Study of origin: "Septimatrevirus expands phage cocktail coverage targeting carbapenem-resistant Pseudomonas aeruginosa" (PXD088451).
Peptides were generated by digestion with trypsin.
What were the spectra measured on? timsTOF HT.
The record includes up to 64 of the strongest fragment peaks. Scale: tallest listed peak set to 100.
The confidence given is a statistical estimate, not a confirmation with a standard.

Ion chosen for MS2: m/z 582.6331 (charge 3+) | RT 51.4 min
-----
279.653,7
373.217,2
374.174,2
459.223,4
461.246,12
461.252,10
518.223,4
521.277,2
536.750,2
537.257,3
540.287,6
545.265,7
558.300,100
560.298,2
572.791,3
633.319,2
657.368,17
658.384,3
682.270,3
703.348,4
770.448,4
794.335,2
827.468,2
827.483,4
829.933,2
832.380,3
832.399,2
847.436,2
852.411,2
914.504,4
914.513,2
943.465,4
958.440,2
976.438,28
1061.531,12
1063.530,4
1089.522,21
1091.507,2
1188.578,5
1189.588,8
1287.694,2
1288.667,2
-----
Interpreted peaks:
mz,ion
279.653,y6(2+)
374.174,int EPF
459.223,b4
461.246,y5
518.223,int PFESG
536.750,b10-17(2+)
540.287,y6-18
545.265,b10(2+)
558.300,y6
657.368,y7
703.348,b6
770.448,y8
827.468,y9
829.933,y16(2+)
832.380,b7
914.504,y10
958.440,b9-18
976.438,b9
1061.531,a10
1089.522,b10
1188.578,b11
1189.588,b11 13C
1287.694,y13
Sequences that fit:
1) SKNEPFESGIVPTGGAR	0.99
Molecular formula: C75H120N22O26
Theoretical neutral mass: 1744.8744 Da
Precursor mass error: +1.7 ppm
Bonds covered: 9 of 16
Measured neutral mass: 1744.877 Da